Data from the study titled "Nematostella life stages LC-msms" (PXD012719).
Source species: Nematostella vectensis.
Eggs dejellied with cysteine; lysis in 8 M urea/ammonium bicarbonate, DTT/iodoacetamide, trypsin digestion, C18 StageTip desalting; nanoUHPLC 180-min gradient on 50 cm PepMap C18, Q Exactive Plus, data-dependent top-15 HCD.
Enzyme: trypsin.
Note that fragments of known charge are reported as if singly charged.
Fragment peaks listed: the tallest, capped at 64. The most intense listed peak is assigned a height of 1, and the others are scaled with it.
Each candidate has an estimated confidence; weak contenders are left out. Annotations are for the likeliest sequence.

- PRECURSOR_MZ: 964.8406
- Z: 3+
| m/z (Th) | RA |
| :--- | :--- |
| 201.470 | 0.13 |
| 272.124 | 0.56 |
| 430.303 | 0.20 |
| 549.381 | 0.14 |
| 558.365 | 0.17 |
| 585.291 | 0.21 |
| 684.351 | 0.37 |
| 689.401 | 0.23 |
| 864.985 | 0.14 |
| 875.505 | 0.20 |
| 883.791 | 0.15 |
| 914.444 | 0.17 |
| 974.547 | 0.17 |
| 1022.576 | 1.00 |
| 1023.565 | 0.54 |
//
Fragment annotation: 430.303 is y4, 558.365 is y5 +Q, 689.401 is y6 +M, 875.505 is y8 +SV, 1022.576 is y9 +F, 272.124 is b3 +DVG, 585.291 is b6 +IAE, 684.351 is b7 +V
Top hit: DVGIAEVVMLSDITADQLFSVMQAVLK, probability 0.90
Mods: none | Monoisotopic mass: 2891.5024 Da | Precursor error: -0.8 ppm | Cleavages seen: 8 of 26 | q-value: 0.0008 | Protein: UDP-glucuronosyltransferase (NEMVEDRAFT_v1g16449, A7SKE2) | Location: 120-146 | Organism: Nematostella vectensis | Order not fixed by the main ion series: D1-G3, I4-E6, V8-L18, S20-V21, A24-K27